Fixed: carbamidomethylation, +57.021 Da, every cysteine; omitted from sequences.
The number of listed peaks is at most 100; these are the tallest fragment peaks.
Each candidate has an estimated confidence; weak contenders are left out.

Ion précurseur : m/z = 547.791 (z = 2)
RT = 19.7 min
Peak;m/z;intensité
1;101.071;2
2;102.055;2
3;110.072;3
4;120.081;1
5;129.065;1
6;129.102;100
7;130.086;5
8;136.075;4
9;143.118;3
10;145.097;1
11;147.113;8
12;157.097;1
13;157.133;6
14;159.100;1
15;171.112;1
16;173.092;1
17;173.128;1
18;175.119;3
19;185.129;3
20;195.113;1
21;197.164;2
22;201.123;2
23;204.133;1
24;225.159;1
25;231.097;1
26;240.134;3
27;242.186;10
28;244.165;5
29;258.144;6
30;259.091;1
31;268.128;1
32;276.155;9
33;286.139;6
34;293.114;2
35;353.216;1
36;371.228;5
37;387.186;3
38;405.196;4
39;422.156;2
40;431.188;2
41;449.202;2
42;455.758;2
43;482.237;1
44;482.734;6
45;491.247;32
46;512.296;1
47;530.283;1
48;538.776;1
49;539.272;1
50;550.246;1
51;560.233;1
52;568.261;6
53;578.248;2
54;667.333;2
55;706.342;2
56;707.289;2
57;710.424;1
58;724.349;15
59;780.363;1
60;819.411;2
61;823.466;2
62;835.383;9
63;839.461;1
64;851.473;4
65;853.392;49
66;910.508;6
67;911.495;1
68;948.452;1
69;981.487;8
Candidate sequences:
#1 IKEGVYEEK: 99%
PTMs: none | Theoretical neutral mass: 1093.5655 Da | Share of listed intensity explained: 81% | Bonds covered: 8 of 8 | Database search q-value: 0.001 | Protein's organism: Marchantia polymorpha | Observed mass: 1093.567 Da | Cleavage: one end was not made by the enzyme | Order not fixed by the main ion series: none
Peak assignments: imm E = 102.06, y1-H2O = 129.10, y1-NH3 = 130.09, imm Y = 136.08, y1 = 147.11, int(GV) = 157.10, b2-NH3 = 225.16, int(EE-CO) = 231.10, b2 = 242.19, y2-H2O = 258.14, int(EE) = 259.09, int(EGV-H2O) = 268.13, y2 = 276.16, int(EGV) = 286.14, int(YE) = 293.11, b3-H2O = 353.22, b3 = 371.23, y3-H2O = 387.19, y3 = 405.20, int(YEE) = 422.16, int(EGVY) = 449.20, y8-H2O(2+) = 482.24, y8-NH3(2+) = 482.73, y8(2+) = 491.25, prec-NH3(2+) = 539.27, y4-H2O = 550.25, y4 = 568.26, y5 = 667.33, y6-H2O = 706.34, y6 = 724.35, y7-H2O = 835.38, y7 = 853.39, y8 = 981.49

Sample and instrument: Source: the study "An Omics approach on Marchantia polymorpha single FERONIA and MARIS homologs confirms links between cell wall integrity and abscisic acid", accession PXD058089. The biological source of the sample is Marchantia polymorpha. Sample conditions: run type: fraction series; material: thallus with rhizoids; pooled conditions: Tak-1, Tak-2, Mpfer-1, Mpmri-1; extract: strong cation exchange fractionation; fraction: SCX fraction 7. The protease here was trypsin. Spectra from Q Exactive Plus, fragmentation method HCD.